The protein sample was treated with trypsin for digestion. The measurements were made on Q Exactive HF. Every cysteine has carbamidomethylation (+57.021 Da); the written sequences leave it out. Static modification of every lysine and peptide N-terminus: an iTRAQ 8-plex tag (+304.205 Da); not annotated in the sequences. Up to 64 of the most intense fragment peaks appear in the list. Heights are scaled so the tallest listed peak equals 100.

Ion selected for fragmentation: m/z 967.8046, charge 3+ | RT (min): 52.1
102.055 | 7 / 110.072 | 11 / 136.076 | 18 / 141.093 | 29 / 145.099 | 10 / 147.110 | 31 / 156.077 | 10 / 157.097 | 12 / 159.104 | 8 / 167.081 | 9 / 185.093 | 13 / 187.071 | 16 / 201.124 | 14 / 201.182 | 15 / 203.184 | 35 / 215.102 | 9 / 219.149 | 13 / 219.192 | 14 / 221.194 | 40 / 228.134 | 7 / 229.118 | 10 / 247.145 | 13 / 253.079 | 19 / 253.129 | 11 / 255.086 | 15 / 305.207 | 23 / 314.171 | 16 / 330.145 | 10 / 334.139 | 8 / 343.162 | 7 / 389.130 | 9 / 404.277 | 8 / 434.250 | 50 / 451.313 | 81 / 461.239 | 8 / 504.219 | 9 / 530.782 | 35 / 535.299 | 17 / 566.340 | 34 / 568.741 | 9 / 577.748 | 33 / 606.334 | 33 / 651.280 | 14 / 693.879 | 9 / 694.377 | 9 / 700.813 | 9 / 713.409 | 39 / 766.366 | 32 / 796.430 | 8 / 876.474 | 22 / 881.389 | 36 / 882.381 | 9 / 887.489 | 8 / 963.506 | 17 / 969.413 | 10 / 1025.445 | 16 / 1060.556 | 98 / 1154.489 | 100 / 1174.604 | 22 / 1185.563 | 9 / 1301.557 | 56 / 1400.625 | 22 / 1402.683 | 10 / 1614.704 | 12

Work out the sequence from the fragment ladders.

The 3+ precursor ion, m/z 967.8046, has neutral mass 2900.392 Da.

y ladder, starting at 19.018 for water plus a proton, read from the C-terminus:
y1 451.313: +432.295 = K(+304.21)
y2 566.340: +115.027 = D
y3 713.409: +147.069 = F
y4 876.474: +163.065 = Y
y5 963.506: +87.032 = S
y6 1060.556: +97.050 = P
y7 1174.604: +114.048 = N
Gap from the last y ion to MH+: 1726.80 = a gap, left open

Starting from a proton (1.007), the b series reads from the N-terminus:
b1 434.250: +433.243 = E with the terminal +304.21
b2 535.299: +101.049 = T
b3 606.334: +71.035 = A
b4 766.366: +160.032 = C(+57.02)
b5 881.389: +115.023 = perhaps D
b7 1025.445: +144.056 = maybe G + S; order not shown
b8 1154.489: +129.044 = E
b9 1301.557: +147.068 = F
b10 1400.625: +99.068 = V
b12 1614.704: +214.079 = maybe D + V; order not shown

b 1614.704 plus y 1174.604 differs from the neutral mass plus two protons by 113.10 = L/I

What the steps support is ETAC[gap 115.023][gap 144.056]EFV[gap 214.079]LNPSYFDK; they leave the rest open. Mass does not tell L from I, so L stands for either.

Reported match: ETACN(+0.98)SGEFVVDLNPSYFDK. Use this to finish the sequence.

Gap 115.023 -> N(+0.98) (115.027)
Gap 144.056 -> SG (144.053)
Gap 214.079 -> VD (214.095)
Calculated mass 2900.400 Da; observed 2900.392 Da.

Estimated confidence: high
Ion assignments:
  102.055 imm(E)
  136.076 imm(Y)
  157.097 internal PS-CO
  167.081 internal PS-H2O
  185.093 internal PS
  187.071 internal GE
  201.124 internal DL-CO
  215.102 internal VD
  219.149 internal FV-CO
  228.134 internal LN
  229.118 internal DL
  247.145 internal FV
  314.171 internal VVD
  334.139 internal GEF
  343.162 internal DLN
  389.130 internal N(+0.98)SGE
  434.250 b1
  451.313 y1
  461.239 internal FVVD
  530.782 y6(2+)
  535.299 b2
  566.340 y2
  606.334 b3
  713.409 y3
  766.366 b4
  876.474 y4
  881.389 b5
  963.506 y5
  1025.445 b7
  1060.556 y6
  1154.489 b8
  1174.604 y7
  1301.557 b9
  1400.625 b10
  1402.683 y9
  1614.704 b12